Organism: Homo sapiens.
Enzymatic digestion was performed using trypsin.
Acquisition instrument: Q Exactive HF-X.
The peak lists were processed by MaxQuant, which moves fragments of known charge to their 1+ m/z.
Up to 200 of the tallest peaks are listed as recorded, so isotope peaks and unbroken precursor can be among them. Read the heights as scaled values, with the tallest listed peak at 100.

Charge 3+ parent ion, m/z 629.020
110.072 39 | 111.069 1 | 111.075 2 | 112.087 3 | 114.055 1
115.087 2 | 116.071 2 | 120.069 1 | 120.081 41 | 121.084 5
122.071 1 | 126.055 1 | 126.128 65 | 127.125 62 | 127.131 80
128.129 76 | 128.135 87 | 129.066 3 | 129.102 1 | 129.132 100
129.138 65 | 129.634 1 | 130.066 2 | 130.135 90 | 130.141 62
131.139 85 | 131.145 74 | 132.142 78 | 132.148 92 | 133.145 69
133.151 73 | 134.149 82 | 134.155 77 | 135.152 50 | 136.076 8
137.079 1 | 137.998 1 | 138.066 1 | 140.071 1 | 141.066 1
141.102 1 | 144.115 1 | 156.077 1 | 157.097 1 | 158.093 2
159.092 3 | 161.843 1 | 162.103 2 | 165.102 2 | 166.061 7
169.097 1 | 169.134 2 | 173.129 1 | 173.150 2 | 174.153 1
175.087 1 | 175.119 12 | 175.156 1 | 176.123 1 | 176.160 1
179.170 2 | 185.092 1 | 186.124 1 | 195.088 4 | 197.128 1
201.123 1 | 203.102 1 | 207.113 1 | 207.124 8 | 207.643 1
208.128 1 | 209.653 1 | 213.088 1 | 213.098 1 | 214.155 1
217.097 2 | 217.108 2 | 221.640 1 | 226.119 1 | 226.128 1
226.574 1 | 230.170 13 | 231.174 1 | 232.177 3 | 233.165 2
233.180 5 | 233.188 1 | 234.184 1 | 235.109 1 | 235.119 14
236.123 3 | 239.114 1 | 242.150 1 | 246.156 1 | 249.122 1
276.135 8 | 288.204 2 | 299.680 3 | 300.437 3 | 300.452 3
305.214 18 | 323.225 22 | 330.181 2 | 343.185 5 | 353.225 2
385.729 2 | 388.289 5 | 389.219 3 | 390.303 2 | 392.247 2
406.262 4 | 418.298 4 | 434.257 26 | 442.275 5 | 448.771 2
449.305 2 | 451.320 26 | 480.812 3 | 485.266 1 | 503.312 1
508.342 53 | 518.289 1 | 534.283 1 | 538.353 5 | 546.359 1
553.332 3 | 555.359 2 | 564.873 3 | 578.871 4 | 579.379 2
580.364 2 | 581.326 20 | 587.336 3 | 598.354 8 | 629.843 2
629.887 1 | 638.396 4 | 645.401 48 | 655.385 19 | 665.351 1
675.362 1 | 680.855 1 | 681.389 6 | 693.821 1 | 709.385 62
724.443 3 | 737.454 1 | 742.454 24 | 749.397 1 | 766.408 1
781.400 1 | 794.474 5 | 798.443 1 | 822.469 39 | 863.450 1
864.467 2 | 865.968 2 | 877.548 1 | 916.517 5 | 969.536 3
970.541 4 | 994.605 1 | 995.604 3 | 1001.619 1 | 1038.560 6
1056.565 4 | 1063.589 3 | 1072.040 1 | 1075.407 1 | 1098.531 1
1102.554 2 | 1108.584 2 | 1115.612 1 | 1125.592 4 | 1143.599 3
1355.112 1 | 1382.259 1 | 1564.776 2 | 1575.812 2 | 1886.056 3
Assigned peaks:
y1 +K[+304.2071]	451.320
y2 +G	508.342
y3 +H	645.401
y4 +P	742.454
y6 +SS	916.517
y7 +F	1063.589
b1 +[+304.2071]-E	434.257
b2 +F	581.326
b3 +Q	709.385
b4 +L	822.469
b5 +F	969.536
b6 +S	1056.565
b7 +S	1143.599
y4-H2O	724.443
b6-H2O	1038.560
b7-H2O	1125.592
a1	406.262
a2	553.332
a3	681.389
a4	794.474
a7	1115.612
int(SP-CO)	157.097
int(SP)	185.092
int(HG)	195.088
int(FS-CO)	207.113
int(PH-CO)	207.124
int(QL-CO)	214.155
int(FS-H2O)	217.097
int(FS)	235.109
int(PH)	235.119
int(QL)	242.150
int(FQ)	276.135
int(FQL)	389.219
H immonium	110.072
F immonium	120.081
whole tag	305.214
tag reporter	126.128
tag reporter	127.125
tag reporter	127.131
tag reporter	128.129
tag reporter	128.135
tag reporter	129.132
tag reporter	129.138
tag reporter	130.135
tag reporter	130.141
tag reporter	131.139
tag reporter	131.145
tag reporter	132.142
tag reporter	132.148
tag reporter	133.145
tag reporter	133.151
tag reporter	134.149
tag reporter	134.155
tag reporter	135.152
H immonium 13C	111.075
F immonium 13C	121.084
int(PH-CO) 13C	208.128
int(PH) 13C	236.123
b5 13C	970.541
Candidate sequences:
  [+304.2071]-EFQLFSSPHGK[+304.2071], probability 0.99
Mods: a TMTpro tag on the N-terminus and a TMTpro tag on K11; Chemical formula: C75[13C]14H135N17[15N]4O23; Calculated monoisotopic mass: 1884.0391 Da; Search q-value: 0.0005; Source protein: Serotransferrin (TF, P02787); Position in protein: 300-310; Precursor neutral mass: 1884.038 Da; Stretches of unproven order: none